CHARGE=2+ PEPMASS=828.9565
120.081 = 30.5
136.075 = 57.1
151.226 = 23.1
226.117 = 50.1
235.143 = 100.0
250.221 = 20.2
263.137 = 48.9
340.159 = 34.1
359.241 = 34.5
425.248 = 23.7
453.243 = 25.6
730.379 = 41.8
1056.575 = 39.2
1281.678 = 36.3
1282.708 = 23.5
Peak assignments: 359.241 y3 | 730.379 y7 | 1056.575 y10 | 1281.678 y12 | 263.137 b2 | 235.143 a2 | 226.117 internal PQ | 340.159 internal PQN | 453.243 internal LPQN | 136.075 Imm-Y
Rank 1: YVLPQNLVANADLAR - 90%
Mods: none | Precursor error: -0.6 ppm | Peptide ends: one end was not made by the enzyme

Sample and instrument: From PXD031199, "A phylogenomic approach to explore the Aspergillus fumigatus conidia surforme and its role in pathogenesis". The sample: material: conidial surface peptides (trypsin shaving); medium: potato dextrose agar. Enzyme used for proteolysis: trypsin. MS/MS acquired on Q Exactive HF.